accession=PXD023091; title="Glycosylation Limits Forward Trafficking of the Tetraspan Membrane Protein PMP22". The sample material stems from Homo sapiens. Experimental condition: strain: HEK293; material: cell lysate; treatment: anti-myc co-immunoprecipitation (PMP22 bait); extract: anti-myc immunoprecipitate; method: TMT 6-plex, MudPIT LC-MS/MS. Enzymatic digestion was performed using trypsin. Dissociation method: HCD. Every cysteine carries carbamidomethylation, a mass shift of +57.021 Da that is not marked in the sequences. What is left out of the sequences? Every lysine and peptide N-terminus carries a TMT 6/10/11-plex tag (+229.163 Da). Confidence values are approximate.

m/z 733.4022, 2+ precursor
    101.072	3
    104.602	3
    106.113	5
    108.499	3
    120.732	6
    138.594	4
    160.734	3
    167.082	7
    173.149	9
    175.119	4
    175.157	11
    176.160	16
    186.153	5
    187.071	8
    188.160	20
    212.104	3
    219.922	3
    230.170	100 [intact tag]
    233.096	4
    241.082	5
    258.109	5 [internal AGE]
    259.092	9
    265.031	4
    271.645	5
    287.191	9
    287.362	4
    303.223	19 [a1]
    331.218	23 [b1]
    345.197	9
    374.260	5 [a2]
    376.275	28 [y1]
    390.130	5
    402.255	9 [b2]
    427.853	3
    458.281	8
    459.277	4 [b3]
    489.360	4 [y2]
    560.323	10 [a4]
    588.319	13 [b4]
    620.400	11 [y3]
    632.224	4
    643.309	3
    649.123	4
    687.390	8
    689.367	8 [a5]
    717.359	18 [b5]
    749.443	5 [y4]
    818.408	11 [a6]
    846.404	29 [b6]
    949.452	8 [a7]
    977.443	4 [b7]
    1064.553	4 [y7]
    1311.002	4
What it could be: {"TAGEEEMIK": "firm"}
Modifications: only the fixed ones | Theoretical neutral mass: 1464.7900 Da | Precursor error: -0.1 ppm | Matched intensity: 61% | Cleavages seen: 8 of 8 | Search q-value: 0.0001 | Organism: Homo sapiens | Precursor neutral mass: 1464.790 Da